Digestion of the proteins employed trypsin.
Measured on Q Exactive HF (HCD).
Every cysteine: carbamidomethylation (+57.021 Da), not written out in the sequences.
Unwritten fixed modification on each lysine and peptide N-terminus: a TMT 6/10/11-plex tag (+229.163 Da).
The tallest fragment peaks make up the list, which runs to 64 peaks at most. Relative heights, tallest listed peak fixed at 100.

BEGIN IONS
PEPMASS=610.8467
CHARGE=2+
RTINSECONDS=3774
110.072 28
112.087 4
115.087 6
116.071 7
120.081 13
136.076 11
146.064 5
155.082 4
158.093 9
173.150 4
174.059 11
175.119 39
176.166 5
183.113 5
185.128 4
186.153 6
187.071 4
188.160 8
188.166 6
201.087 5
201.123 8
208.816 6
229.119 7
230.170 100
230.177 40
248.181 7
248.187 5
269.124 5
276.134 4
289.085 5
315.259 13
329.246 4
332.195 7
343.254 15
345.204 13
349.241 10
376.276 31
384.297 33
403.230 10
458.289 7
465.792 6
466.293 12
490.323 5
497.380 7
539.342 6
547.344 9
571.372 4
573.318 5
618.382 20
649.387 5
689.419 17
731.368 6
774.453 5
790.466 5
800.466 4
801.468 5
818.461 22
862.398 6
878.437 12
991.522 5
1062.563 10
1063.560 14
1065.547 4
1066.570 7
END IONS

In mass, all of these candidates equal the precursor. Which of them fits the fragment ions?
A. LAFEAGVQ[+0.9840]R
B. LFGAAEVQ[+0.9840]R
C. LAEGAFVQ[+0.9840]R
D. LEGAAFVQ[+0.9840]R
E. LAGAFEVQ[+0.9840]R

Candidate B. Match counts for b and y ions: 5 for A, 10 for B, 5 for C, 5 for D and 6 for E.

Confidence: 0.98
Ion assignments: y1 175.12; y3 403.23; y7 731.37; y8 878.44; b1 343.25; b2 490.32; b3 547.34; b4 618.38; b5 689.42; b6 818.46; y1-NH3 158.09; a1 315.26; a6 790.47; int(FGA) 276.13; immonium R-NH3 112.09; immonium F 120.08; cleaved tag 230.17